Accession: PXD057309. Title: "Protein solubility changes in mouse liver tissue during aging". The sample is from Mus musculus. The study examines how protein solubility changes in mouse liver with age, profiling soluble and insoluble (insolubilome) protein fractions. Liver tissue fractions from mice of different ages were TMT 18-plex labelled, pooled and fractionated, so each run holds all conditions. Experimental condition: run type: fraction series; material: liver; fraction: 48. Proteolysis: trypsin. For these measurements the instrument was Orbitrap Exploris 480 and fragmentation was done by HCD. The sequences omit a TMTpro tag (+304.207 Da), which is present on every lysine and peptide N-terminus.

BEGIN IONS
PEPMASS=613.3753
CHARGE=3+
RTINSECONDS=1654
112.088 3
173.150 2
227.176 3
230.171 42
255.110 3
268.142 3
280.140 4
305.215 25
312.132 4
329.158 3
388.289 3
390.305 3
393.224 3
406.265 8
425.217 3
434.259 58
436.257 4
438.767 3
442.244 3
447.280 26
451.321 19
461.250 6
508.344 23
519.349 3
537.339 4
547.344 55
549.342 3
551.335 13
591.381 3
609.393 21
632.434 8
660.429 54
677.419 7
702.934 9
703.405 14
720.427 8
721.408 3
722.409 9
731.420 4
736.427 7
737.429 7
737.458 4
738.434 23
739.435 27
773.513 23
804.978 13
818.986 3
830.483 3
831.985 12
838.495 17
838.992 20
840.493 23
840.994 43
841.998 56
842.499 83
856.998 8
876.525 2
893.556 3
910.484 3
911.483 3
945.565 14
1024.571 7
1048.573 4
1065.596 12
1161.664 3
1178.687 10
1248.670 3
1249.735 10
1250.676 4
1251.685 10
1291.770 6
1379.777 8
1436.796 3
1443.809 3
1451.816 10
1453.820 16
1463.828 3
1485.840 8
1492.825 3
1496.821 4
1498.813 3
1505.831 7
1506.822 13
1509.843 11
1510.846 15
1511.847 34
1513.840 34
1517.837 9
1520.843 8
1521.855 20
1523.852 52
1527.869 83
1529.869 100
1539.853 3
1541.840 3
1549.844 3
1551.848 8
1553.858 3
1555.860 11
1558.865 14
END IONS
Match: ELIIGDRQTGK (almost certain, 99%)
Modified residues: only the fixed ones; Chemical formula: C68[13C]14H142N18[15N]4O24; Explained intensity: 30%; Cleavages seen: 9 of 10; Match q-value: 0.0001
Labelled peaks: 112.088 [immonium R-NH3], 305.215 [cleaved tag], 329.158 [int. GDR], 406.265 [a1], 434.259 [b1], 438.767 [y5-NH3++], 442.244 [int. IGDR], 447.280 [y5++], 451.321 [y1], 508.344 [y2], 519.349 [a2], 547.344 [b2], 551.335 [b7++], 591.381 [y3-H2O], 609.393 [y3], 632.434 [a3], 660.429 [b3], 702.934 [y10++], 720.427 [y4-NH3], 737.458 [y4], 773.513 [b4], 876.525 [y5-NH3], 893.556 [y5], 945.565 [b6], 1048.573 [y7-NH3], 1065.596 [y7], 1161.664 [y8-NH3], 1178.687 [y8], 1291.770 [y9]